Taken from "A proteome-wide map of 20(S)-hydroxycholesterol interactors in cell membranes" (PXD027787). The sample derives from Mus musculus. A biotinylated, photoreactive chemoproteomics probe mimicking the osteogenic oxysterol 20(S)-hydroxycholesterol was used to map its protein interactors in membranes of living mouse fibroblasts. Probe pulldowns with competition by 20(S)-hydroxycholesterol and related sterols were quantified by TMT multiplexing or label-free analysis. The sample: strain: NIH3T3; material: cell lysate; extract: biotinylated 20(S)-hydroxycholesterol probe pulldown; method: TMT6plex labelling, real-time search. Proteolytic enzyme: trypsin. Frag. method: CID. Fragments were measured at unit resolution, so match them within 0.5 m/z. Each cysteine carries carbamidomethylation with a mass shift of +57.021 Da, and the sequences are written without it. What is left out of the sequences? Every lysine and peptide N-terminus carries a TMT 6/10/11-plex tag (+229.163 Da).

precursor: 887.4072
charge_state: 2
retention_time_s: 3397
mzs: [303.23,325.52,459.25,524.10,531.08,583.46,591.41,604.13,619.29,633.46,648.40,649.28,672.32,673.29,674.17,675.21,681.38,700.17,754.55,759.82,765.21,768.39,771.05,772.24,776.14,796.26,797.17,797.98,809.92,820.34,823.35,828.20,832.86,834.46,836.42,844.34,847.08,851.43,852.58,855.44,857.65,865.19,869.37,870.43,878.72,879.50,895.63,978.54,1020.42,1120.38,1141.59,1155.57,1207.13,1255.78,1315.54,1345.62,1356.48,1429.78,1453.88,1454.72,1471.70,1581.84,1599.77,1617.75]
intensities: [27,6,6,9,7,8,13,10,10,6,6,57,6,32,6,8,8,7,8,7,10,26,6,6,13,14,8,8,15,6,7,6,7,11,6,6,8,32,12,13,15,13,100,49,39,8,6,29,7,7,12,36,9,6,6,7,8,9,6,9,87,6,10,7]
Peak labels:
303.23	y2
633.46	y5
895.63	y7
1155.57	y9
1315.54	y10
1429.78	y11
459.25	b2
619.29	b3
978.54	b6
1141.59	b7
1255.78	b8
1471.70	b10
1599.77	b11
1454.72	b10-17
1581.84	b11-18
591.41	a3
851.43	a5
878.72	precursor-18^2+
Peptide call: DNCPYVYNTDQR
Confidence: very strong
Chemical formula: C72[13C]4H113N20[15N]O26S; Precursor error: +0.4 ppm; Intensity explained: 36%; Backbone bonds with an ion: 9 of 11; Protein: Thrombospondin-2 (Thbs2, Q03350); Protein positions: 813-824; Order not shown by the fragments: P4-Y5, T9-D10